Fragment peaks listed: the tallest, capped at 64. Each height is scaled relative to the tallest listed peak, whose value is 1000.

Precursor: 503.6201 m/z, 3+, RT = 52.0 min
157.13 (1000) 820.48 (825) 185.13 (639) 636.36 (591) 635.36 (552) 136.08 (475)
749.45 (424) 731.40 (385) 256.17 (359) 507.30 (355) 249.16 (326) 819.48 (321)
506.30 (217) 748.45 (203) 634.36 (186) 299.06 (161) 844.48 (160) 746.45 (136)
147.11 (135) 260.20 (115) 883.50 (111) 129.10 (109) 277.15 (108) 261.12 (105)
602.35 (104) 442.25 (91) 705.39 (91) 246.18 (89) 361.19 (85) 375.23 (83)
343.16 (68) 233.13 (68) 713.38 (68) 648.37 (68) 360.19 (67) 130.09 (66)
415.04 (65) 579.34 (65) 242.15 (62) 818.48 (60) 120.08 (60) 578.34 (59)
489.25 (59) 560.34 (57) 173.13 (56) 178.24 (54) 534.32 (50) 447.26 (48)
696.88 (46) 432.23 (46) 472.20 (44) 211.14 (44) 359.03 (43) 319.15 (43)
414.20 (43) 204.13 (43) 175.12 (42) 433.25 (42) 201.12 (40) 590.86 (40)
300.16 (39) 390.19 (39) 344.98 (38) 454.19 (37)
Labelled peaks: 129.10 y1-H2O, 130.09 y1-NH3, 147.11 y1, 201.12 y2-NH3, 433.25 y9-H2O++, 442.25 y9++, 447.26 y5, 534.32 y11++, 560.34 y6, 590.86 y12++, 648.37 y13++, 696.88 y14-NH3++, 705.39 y14++, 746.45 y8, 883.50 y9
Candidate: VNDLALHSVLGATAK
Assignment confidence: 0.90
Molecular formula: C66H113N19O21; Theoretical neutral mass: 1507.8358 Da; Mass error: +1.7 ppm; Intensity explained: 11%; Cleavages seen: 9 of 14; Order taken from the database: A5-L6, S8-V9, G11-A14
Apparently also in the isolation window: YLENIDLK, charge 2, m/z 504.27; its peaks: 260.20 y2, 277.15 b2, 375.23 y3, 602.35 y5, 731.40 y6, 844.48 y7

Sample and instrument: Sample organism: Moorella thermoacetica ATCC 39073. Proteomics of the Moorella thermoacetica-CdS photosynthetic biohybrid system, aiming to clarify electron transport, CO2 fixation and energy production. Proteolysis was carried out with trypsin. Spectra were acquired by HCD fragmentation; the instrument was Orbitrap Fusion Lumos.